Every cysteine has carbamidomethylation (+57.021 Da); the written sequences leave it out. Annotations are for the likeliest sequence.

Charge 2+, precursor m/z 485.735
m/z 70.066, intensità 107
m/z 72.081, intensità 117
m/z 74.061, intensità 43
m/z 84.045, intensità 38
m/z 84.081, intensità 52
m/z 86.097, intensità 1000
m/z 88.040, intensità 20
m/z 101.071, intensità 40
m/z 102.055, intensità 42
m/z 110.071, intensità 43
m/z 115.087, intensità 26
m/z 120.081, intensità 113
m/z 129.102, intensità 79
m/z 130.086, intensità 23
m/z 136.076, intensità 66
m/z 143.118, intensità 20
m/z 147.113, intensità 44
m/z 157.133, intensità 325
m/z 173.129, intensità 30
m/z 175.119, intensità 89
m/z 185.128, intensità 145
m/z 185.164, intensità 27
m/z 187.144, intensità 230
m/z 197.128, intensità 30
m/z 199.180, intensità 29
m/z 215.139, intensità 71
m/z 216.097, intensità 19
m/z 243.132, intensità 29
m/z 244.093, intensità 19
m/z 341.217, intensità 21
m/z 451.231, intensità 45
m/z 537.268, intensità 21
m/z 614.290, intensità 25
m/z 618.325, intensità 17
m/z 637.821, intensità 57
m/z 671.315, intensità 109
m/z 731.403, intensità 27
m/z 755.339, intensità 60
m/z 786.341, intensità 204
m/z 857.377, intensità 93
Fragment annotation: 84.045 -> imm E-H2O, 86.097 -> imm L/I, 88.040 -> imm D, 102.055 -> imm E, 120.081 -> imm F, 136.076 -> imm Y, 157.133 -> a2, 175.119 -> y1, 185.128 -> b2, 244.093 -> int ADG, 451.231 -> y3, 614.290 -> y4, 671.315 -> y5, 786.341 -> y6, 857.377 -> y7
ID: LADGYFER (prob. 99%)
Mods: none | Cleavages seen: 6 of 7 | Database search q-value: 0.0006 | Peptide ends: one end was not made by the enzyme

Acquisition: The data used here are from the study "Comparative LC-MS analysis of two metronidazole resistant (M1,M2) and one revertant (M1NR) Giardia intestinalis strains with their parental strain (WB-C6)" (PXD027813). Sample source (organism): Giardia lamblia ATCC 50803. Cleavage enzyme: trypsin. Spectra were recorded on Q Exactive Plus using HCD fragmentation.